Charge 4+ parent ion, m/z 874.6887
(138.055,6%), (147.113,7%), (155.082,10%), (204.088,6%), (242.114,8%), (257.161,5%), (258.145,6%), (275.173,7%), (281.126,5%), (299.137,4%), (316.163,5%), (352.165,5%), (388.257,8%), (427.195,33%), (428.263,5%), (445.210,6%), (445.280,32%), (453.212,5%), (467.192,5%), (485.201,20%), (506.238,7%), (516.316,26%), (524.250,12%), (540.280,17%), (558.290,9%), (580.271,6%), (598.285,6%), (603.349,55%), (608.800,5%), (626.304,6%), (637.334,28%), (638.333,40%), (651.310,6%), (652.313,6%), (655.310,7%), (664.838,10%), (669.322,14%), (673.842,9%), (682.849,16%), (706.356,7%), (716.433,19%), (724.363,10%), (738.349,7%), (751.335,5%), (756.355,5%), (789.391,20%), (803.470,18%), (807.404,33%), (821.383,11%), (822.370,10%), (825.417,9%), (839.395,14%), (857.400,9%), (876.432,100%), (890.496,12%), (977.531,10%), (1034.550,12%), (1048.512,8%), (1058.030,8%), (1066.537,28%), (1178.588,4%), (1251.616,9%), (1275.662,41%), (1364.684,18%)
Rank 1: DVHTALSTPGSGQLPGTNDLASTPGSGSSSISAGLQK [99%]
Modifications: none; Theoretical neutral mass: 3494.7125 Da; Precursor mass error: +3.8 ppm; Bonds covered: 20 of 36; From protein: Disabled homolog 2-interacting protein (DAB2IP, Q5VWQ8); Protein positions: 648-684; Measured neutral mass: 3494.726 Da
Assigned peaks: y1 147.113, PG internal 155.082, PGS internal 242.114, y2-H2O 257.161, y2-NH3 258.145, y2 275.173, PGSG internal 299.137, b3 352.165, y3 388.257, PGSGQ internal 427.195, y4 445.280, b4 453.212, PGTND internal 485.201, b5-H2O 506.238, y5 516.316, b5 524.250, PGSGQL internal 540.280, PGTNDL internal 598.285, y6 603.349, b13++ 626.304, b6 637.334, y14++ 638.333, b14-H2O++ 673.842, b14++ 682.849, b7-H2O 706.356, y7 716.433, b7 724.363, y8 803.470, b8-H2O 807.404, b8 825.417, y9 890.496, y10 977.531, y11 1034.550, b11-H2O 1048.512, y23-NH3++ 1058.030, b13 1251.616, y14 1275.662, b14 1364.684

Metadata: The origin of the sample is Homo sapiens. Proteins were cut into peptides with trypsin. Fragment ions were generated by HCD.